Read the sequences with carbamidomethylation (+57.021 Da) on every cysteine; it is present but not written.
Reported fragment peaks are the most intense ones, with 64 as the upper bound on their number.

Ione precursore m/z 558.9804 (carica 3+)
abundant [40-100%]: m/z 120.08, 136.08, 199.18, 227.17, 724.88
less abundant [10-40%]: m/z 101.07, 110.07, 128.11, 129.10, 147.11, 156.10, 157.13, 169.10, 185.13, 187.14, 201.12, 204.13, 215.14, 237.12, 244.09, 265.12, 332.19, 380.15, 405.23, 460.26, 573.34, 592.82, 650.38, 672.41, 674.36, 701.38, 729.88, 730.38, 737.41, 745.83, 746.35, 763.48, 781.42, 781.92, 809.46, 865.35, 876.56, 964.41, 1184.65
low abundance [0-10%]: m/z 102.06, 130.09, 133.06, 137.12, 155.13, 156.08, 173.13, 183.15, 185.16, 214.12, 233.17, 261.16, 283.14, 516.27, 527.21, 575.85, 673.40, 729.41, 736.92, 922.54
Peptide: ILTYDFIHVIQQGK (confident, 99%)
Monoisotopic mass: 1673.9141 Da
Mass error: +3.1 ppm
Intensity explained: 62%
Protein: Phosphatidylinositol 4,5-bisphosphate 3-kinase catalytic subunit beta isoform (PIK3CB, P42338)
Taxon: Homo sapiens
Neutral mass: 1673.919 Da
Matched peaks:
imm Q: 101.07
imm H: 110.07
imm F: 120.08
y1-H2O: 129.10
y1-NH3: 130.09
imm Y: 136.08
y1: 147.11
int. LT-CO: 187.14
a2: 199.18
y2: 204.13
int. LT: 215.14
b2: 227.17
int. FI-CO: 233.17
int. TY-CO: 237.12
int. FI: 261.16
int. TY: 265.12
y3: 332.19
int. TYD: 380.15
y7(2+): 405.23
y4: 460.26
int. TYDF: 527.21
y5: 573.34
y10(2+): 592.82
y6: 672.41
y11(2+): 674.36
y12(2+): 724.88
y13(2+): 781.42
y7: 809.46
y8: 922.54
y10: 1184.65

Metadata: The biological material was derived from Homo sapiens. Sample conditions: material: prostate tissue (FFPE); method: Super-SILAC spike-in, Q Exactive; extract: whole cell protein extract, FASP, SAX fractionated. MS/MS fragmentation: HCD.